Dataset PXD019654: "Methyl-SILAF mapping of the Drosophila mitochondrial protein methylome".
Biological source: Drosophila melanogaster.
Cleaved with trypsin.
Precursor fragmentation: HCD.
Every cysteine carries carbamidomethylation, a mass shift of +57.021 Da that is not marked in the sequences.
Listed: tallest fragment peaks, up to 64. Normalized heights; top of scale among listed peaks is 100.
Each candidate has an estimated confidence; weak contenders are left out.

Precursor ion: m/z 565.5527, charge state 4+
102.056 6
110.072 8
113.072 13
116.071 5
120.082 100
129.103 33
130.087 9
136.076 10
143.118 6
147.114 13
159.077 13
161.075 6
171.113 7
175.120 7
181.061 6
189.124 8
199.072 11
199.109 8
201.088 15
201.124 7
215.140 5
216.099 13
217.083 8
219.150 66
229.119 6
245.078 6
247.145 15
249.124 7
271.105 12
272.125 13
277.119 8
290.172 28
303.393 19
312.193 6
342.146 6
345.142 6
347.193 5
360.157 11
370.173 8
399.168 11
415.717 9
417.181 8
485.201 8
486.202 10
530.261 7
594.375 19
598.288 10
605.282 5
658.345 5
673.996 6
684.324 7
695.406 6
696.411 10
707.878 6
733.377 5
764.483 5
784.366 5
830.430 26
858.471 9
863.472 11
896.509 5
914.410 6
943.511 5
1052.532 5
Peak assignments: y1 147.114, y3 347.193, y5 605.282, y6 733.377, y7 830.430, y7^2 415.717, y8 943.511, y11^2 658.345, y12^2 707.878, y15^2 863.472, b2 247.145, y1-18 129.103, y1-17 130.087, a2 219.150, internal-PTI 312.193, internal-PKEEAE 684.324, E immonium 102.056, F immonium 120.082
Potential peptides:
1) FVESAPTIVKEDIPKEEAEK: 0.99
Modified residues: none
Theoretical neutral mass: 2258.1682 Da
Intensity explained: 45%
Source protein: GM03767p (mRpL12, Q9VSR5)
Species: Drosophila melanogaster
Precursor neutral mass: 2258.182 Da
Residues the ladder does not order: F1-V2, E3-A5, P6-I8, K10-D12, A18-E19